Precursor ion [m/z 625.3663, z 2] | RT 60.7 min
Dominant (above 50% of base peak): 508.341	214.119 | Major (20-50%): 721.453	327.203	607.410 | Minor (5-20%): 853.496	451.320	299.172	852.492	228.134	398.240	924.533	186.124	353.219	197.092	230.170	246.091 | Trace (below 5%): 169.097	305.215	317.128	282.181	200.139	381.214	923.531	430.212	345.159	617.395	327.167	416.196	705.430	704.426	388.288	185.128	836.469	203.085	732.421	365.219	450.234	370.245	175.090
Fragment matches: 175.090 (int AM-CO) | 185.128 (int LA) | 186.124 (a2+) | 197.092 (b2-NH3+) | 200.139 (int NL-CO) | 203.085 (int AM) | 214.119 (b2+) | 228.134 (int NL) | 246.091 (int MN) | 299.172 (int NLA) | 305.215 (tag ion) | 317.128 (int AMN) | 327.203 (b3+) | 345.159 (int MNV) | 370.245 (a4+) | 381.214 (b4-NH3+) | 398.240 (b4+) | 416.196 (int AMNV) | 430.212 (int NLAM) | 451.320 (y1+) | 508.341 (y2+) | 607.410 (y3+) | 704.426 (y4-NH3+) | 721.453 (y4+) | 852.492 (y5+) | 923.531 (y6+)
Peptide call: VNLAMNVGK(tmtpro)
Reliability: 99%
Theoretical neutral mass: 1248.7185 Da
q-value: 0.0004

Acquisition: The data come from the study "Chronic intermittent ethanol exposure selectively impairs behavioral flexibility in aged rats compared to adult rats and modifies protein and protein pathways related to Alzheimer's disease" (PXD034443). Organism: Rattus norvegicus. Protein digestion was performed with trypsin. The mass spectrometer was Q Exactive HF.